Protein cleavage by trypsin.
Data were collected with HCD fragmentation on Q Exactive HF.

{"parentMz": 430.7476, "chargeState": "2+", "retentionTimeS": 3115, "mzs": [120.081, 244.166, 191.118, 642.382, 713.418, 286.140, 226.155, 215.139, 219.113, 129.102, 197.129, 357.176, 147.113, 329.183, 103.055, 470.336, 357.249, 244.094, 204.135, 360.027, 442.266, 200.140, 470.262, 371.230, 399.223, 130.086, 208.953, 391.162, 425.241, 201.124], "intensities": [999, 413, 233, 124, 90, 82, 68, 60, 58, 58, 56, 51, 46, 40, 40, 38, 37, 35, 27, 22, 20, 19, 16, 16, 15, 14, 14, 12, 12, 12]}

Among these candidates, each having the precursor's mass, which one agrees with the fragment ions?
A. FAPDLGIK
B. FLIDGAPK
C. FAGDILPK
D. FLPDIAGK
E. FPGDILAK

FAGDILPK, listed as C. Matching b and y ions: 4 for A, 3 for B, 8 for C, 3 for D and 2 for E.

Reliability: secure, 99%
Peak assignments:
147.11,y1
244.17,y2
357.25,y3
470.34,y4
642.38,y6
713.42,y7
219.11,b2
391.16,b4
129.10,y1-H2O
130.09,y1-NH3
226.16,y2-H2O
191.12,a2
244.09,int. AGD
286.14,int. GDI
357.18,int. AGDI
399.22,int. GDIL
120.08,F immonium